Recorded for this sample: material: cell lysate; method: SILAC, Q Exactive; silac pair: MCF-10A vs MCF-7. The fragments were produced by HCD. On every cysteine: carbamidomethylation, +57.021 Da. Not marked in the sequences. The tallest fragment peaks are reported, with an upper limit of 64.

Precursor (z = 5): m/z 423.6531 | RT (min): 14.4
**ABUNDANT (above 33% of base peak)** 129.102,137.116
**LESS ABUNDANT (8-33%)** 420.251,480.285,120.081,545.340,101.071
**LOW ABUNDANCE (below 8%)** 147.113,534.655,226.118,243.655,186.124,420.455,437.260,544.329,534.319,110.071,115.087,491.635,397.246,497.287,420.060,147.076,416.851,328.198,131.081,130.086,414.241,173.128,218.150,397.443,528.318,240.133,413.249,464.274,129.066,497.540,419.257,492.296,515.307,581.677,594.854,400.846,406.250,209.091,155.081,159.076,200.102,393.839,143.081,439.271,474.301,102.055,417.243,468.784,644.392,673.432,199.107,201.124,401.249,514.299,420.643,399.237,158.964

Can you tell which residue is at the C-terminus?
It is lysine (K).

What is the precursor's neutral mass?
2113.229 Da = 5 × (m/z − 1.00728).

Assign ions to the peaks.
129.102 -> y1-H2O, 420.251 -> precursor-NH3^5, 480.285 -> y9++, 545.340 -> y5, 101.071 -> Imm-Q, 147.113 -> y1, 534.655 -> y16+++ 13C, 226.118 -> b2-H2O, 420.455 -> precursor-NH3^5 13C, 544.329 -> y10++, 534.319 -> y16+++, 491.635 -> y14+++, 328.198 -> internal AQK, 130.086 -> y1-NH3, 414.241 -> b9++, 218.150 -> y2, 528.318 -> y5-NH3, 515.307 -> y15+++, 581.677 -> y18+++, 594.854 -> y11++, 200.102 -> internal AAG, 474.301 -> y4, 644.392 -> y12++, 673.432 -> y6, 201.124 -> y2-NH3, 401.249 -> y7++, 514.299 -> b5, 399.237 -> internal AQKA

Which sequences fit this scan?
DKKAAGAGKVTKSAQKAQKAK
Conf.: secure

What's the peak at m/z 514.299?
The peak at m/z 514.299 comes from b5, that is, the first 5 residues (DKKAA), charge 1+.